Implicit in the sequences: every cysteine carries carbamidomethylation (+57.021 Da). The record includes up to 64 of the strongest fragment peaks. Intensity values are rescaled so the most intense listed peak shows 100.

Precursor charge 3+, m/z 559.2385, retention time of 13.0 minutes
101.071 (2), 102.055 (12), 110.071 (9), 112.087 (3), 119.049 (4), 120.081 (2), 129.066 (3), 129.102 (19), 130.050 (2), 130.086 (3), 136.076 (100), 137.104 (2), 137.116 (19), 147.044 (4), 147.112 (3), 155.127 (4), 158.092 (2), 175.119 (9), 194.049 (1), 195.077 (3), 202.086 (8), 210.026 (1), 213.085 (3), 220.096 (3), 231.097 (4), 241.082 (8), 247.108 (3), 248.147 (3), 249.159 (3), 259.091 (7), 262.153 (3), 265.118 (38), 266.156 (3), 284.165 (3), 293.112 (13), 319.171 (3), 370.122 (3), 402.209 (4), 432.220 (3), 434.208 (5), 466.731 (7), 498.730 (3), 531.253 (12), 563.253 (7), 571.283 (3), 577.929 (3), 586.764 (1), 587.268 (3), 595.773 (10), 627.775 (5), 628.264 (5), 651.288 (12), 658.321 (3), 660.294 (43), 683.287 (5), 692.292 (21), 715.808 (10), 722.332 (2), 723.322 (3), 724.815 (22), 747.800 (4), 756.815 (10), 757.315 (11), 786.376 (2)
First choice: YEEEEEQSRSM[+15.9949]SR [0.99]
Modifications: oxidation on M11
Calculated mass: 1674.6791 Da
Precursor error: +8.7 ppm
Explained intensity: 70%
Protein: FACT complex subunit SPT16 (SUPT16H, Q9Y5B9)
Protein positions: 1006-1018
Residues the ladder does not order: Q7-M11
Assignments: {"immonium Q": 101.07, "immonium E": 102.06, "immonium R-NH3": 112.09, "immonium Y": 136.08, "y1-NH3": 158.09, "y1": 175.12, "EE-CO internal": 231.10, "EE-H2O internal": 241.08, "EE internal": 259.09, "y2": 262.15, "a2": 265.12, "b2": 293.11, "y7-CH4SO²⁺": 402.21, "y4-CH4SO": 432.22, "y7²⁺": 434.21, "y8-CH4SO²⁺": 466.73, "y8²⁺": 498.73, "y9-CH4SO²⁺": 531.25, "y9²⁺": 563.25, "y10-CH4SO²⁺": 595.77, "y10²⁺": 627.78, "y11-CH4SO²⁺": 660.29, "y11-H2O²⁺": 683.29, "y11²⁺": 692.29, "y6-NH3": 722.33, "y12-CH4SO²⁺": 724.82, "y12-H2O²⁺": 747.80, "y12²⁺": 756.82, "y12²⁺+i": 757.32}

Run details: Origin (species): Homo sapiens. Recorded for this sample: material: breast tumour tissue (FFPE) spiked with super-SILAC mix. Peptides were generated by digestion with trypsin. Note that fragmentation was by HCD.